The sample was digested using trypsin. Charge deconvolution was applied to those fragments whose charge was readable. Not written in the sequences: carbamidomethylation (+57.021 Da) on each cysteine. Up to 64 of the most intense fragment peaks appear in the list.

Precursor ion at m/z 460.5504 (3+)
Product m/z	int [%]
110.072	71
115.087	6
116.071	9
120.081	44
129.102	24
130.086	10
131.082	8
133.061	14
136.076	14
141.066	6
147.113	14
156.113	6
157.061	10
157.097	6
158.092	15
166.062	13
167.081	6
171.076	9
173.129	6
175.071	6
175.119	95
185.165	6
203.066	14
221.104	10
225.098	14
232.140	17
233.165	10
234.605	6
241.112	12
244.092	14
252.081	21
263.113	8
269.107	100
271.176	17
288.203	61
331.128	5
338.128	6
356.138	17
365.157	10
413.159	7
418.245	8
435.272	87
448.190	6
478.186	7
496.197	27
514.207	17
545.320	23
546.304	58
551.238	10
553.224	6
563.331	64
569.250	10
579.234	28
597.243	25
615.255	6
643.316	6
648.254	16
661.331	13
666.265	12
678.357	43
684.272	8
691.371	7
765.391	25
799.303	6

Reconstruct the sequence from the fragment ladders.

The precursor sits at m/z 460.5504 with charge 3+, so the neutral mass is 1378.629 Da.

For the y series, read from the C-terminus and start from water plus a proton (19.018):
y1 175.119: +156.101 = R
y2 288.203: +113.084 = L/I
y3 435.272: +147.069 = F
y4 563.331: +128.059 = Q
y5 678.357: +115.026 = D
y6 765.391: +87.034 = S
From the end of the y ladder to the whole peptide (MH+): 614.25 = an unassigned stretch

b series, N-terminal residue first, counted from a proton (1.007):
b2 269.107: +268.100 = a mass that would fit H + M
b3 356.138: +87.031 = S
b4 413.159: +57.021 = G
b5 514.207: +101.048 = T
b6 615.255: +101.048 = T

Sequence with mass gaps: {268.100}SGTTSDQFLR. Each L may be isoleucine.

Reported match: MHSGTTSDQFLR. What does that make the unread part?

The gap of 268.100 is MH, calculated 268.099.
Peptide mass: 1378.630 Da (calculated).

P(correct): 0.99
Annotated peaks: y1 175.12; y2 288.20; y3 435.27; y4 563.33; y5 678.36; y6 765.39; b2 269.11; b3 356.14; b4 413.16; b5 514.21; b6 615.26; y1-17 158.09; y2-17 271.18; y3-17 418.25; y4-18 545.32; y4-17 546.30; y5-17 661.33; b3-18 338.13; b5-18 496.20; b6-18 597.24; b7-18 684.27; b8-18 799.30; a2 241.11; internal SD-28 175.07; internal SD 203.07; internal HS 225.10; internal DQ 244.09; internal SDQ 331.13; imm H 110.07; imm F 120.08